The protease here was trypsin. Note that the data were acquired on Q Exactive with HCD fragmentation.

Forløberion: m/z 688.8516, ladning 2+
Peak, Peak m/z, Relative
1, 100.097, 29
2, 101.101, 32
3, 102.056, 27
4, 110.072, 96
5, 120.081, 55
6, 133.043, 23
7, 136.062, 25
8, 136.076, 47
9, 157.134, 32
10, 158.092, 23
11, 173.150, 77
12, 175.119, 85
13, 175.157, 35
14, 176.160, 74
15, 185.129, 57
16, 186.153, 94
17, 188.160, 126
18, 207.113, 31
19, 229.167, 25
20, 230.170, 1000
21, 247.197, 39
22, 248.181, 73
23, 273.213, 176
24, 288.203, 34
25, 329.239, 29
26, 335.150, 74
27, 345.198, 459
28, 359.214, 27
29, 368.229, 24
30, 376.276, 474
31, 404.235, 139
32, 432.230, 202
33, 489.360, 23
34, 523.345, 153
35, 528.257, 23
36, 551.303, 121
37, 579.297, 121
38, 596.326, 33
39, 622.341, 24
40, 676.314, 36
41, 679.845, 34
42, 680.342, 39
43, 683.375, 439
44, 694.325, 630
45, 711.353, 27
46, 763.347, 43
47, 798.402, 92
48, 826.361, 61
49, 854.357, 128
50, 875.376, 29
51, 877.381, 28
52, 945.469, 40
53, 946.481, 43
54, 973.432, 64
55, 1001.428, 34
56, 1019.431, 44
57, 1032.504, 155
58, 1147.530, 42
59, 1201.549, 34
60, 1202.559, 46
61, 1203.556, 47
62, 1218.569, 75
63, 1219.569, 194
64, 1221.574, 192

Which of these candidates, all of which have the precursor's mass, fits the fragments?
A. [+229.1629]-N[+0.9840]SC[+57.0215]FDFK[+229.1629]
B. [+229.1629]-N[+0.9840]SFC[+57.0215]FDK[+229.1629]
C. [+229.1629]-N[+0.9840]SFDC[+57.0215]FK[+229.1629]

Option C. The counts of b and y ions that match are 8 for A, 8 for B and 12 for C.

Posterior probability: 99%
Fragment assignments: cleaved tag at 230.170 | b4 at 694.325 | y1 at 376.276 | b1 at 345.198 | y3 at 683.375 | b2 at 432.230 | y6 at 1032.504 | y2 at 523.345 | a2 at 404.235 | b5 at 854.357 | a3 at 551.303 | b3 at 579.297 | y4 at 798.402 | a6 at 973.432 | a5 at 826.361 | Imm-F at 120.081 | y5 at 945.469 | precursor-NH3++ at 680.342 | b4-H2O at 676.314 | b6 at 1001.428 | precursor-H2O++ at 679.845 | Imm-C(cam) at 133.043